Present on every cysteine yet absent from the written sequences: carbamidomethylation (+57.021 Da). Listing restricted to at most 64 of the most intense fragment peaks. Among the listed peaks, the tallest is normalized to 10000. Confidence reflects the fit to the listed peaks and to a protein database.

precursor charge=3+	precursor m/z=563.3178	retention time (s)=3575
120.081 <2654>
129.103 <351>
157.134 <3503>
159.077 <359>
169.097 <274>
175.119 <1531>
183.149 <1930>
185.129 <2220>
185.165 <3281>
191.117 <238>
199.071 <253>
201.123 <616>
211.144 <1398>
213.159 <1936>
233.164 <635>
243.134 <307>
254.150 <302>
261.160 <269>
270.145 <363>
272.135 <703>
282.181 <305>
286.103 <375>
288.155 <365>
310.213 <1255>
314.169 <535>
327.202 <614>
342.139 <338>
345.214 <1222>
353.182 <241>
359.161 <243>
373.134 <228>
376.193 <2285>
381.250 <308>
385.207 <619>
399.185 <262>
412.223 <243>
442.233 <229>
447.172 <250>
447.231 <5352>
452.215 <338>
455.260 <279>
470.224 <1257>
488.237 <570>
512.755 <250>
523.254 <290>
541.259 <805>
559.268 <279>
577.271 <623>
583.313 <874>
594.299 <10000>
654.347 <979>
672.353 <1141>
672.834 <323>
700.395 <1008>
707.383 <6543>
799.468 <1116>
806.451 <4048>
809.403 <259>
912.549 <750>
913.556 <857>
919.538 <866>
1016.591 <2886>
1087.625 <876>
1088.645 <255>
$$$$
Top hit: ALESSIAPIVIFASNR
Assignment confidence: 0.99
Modified residues: none
Monoisotopic mass: 1686.9305 Da
Precursor mass error: +0.7 ppm
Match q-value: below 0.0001
Source protein: RuvB-like 1 (RUVBL1, Q9Y265)
Neutral mass: 1686.932 Da
Residues whose order the peaks leave open: A1-L2, S14-N15
Peak assignments:
imm. F: 120.081
a2: 157.134
int AS: 159.077
int AP: 169.097
y1: 175.119
int PI-CO: 183.149
b2: 185.129
int IV-CO: 185.165
int SI: 201.123
int PI: 211.144
int IV: 213.159
int IF-CO: 233.164
int LE: 243.134
int IF: 261.160
int SSI-H2O: 270.145
y2-NH3: 272.135
int IAP: 282.181
int SSI: 288.155
int PIV: 310.213
b3: 314.169
y3: 376.193
int APIV: 381.250
y4: 447.231
b5-H2O: 470.224
b5: 488.237
y5-NH3: 577.271
b6-H2O: 583.313
y5: 594.299
b7-H2O: 654.347
b7: 672.353
y6: 707.383
y7: 806.451
y8: 919.538
y9: 1016.591
y10: 1087.625

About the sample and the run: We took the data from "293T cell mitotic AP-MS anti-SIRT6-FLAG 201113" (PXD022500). Taxonomy: Homo sapiens. The study asks how SIRT6 and the anaphase-promoting complex (APC/C) regulate each other during mitosis. HEK293T cells stably expressing FLAG-tagged SIRT6 or an empty vector were arrested in mitosis with paclitaxel, and anti-FLAG immunoprecipitates were analysed by affinity purification mass spectrometry to find SIRT6 interaction partners. Paclitaxel-arrested 293T cells lysed, anti-FLAG immunoprecipitation, SDS-PAGE, in-gel tryptic digestion; nano-LC C18 120 min gradient, Q Exactive HF-X DDA, ion trap CID MS/MS; Sequest HT/Proteome Discoverer and SAINT scoring. Sample conditions: strain: HEK293T; material: cells; treatment: paclitaxel (mitotic arrest); time: mitosis; medium: DMEM with 10% fetal bovine serum; extract: anti-FLAG immunoprecipitation, in-gel digest. Protein cleavage by trypsin. The fragmentation method was HCD.